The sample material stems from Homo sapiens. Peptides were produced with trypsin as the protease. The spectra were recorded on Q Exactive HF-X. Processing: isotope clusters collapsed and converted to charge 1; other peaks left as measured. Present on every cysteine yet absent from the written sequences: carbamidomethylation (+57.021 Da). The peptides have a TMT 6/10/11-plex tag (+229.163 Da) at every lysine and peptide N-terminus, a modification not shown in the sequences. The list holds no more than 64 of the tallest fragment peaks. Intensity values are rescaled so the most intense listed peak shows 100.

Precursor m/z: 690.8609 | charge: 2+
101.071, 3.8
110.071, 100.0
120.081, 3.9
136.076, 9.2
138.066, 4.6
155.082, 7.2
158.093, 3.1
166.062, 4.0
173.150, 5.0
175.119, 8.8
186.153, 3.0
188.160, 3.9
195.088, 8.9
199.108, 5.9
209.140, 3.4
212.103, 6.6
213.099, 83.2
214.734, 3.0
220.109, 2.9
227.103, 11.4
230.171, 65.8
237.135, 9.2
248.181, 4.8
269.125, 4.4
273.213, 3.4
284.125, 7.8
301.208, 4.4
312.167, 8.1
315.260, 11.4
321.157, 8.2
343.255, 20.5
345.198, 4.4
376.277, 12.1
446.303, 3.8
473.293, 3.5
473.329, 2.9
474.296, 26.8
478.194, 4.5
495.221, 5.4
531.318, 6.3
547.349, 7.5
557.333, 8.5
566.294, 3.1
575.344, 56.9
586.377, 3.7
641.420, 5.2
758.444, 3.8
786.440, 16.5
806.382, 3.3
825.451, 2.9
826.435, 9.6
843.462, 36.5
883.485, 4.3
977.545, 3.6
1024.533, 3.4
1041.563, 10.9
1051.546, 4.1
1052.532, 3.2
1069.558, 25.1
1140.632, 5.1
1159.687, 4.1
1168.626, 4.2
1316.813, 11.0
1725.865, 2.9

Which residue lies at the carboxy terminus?
Glycine (G).

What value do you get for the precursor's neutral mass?
Subtract 1.00728 from the m/z and multiply the result by 2: 1379.707 Da.

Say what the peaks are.
213.10 is y2 +HG, 312.17 is y3 +V, 806.38 is y8, 343.26 is b1 +L, 474.30 is b2 +M, 575.34 is b3 +T, 786.44 is b5 +PN, 843.46 is b6 +G, 1069.56 is b8 +PE, 1168.63 is b9 +V, 195.09 is y2-H2O, 557.33 is b3-H2O, 825.45 is b6-H2O, 826.44 is b6-NH3, 1051.55 is b8-H2O, 1052.53 is b8-NH3, 315.26 is a1, 446.30 is a2, 547.35 is a3, 758.44 is a5, 1041.56 is a8, 1140.63 is a9, 155.08 is int(GP), 199.11 is int(TP), 209.14 is int(VH-CO), 212.10 is int(PN), 227.10 is int(PE), 237.14 is int(VH), 269.13 is int(PNG), 284.13 is int(GPE), 495.22 is int(PNGPE), 110.07 is immonium H, 230.17 is cleaved tag

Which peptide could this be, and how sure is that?
LMTPNGPEVHG, probability 99%

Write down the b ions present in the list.
b1, b2, b3, b5, b6, b8 and b9.